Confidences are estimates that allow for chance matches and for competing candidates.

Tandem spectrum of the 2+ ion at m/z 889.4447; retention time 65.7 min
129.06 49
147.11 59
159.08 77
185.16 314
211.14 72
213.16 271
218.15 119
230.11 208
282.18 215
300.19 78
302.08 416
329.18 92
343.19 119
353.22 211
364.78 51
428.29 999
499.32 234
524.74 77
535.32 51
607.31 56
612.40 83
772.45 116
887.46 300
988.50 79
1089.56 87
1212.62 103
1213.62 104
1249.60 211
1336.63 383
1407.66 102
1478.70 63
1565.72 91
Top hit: IVSAASC[Carbamidomethyl]TTN[Deamidated]C[Carbamidomethyl]LAPLAK
Confidence in the match: confident, 99%
Modifications: carbamidomethylation on C7, deamidation on N10 and carbamidomethylation on C11; Molecular formula: C74H128N20O26S2; Calculated mass: 1776.8750 Da; Error: -0.1 ppm; Intensity explained: 81%; Bonds covered: 14 of 16; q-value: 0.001; Precursor neutral mass: 1776.875 Da; Order taken from the database: I1-V2, P14-L15
Labelled peaks: y1 = 147.11, y2 = 218.15, y4 = 428.29, y5 = 499.32, y6 = 612.40, y7 = 772.45, y8 = 887.46, y9 = 988.50, y10 = 1089.56, y11 = 1249.60, y12 = 1336.63, y13 = 1407.66, y14 = 1478.70, y15 = 1565.72, b2 = 213.16, b3 = 300.19, b3-H2O = 282.18, b4-H2O = 353.22, a2 = 185.16, int(SA) = 159.08, int(PL) = 211.14, int(SAA) = 230.11, int(VSAA) = 329.18

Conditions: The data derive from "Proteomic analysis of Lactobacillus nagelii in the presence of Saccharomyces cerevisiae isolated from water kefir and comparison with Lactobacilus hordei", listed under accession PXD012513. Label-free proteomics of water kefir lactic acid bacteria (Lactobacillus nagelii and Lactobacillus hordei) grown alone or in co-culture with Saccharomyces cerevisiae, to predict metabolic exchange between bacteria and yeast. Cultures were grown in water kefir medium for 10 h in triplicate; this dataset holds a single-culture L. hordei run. Digestion: trypsin. Instrument: Q Exactive HF, HCD.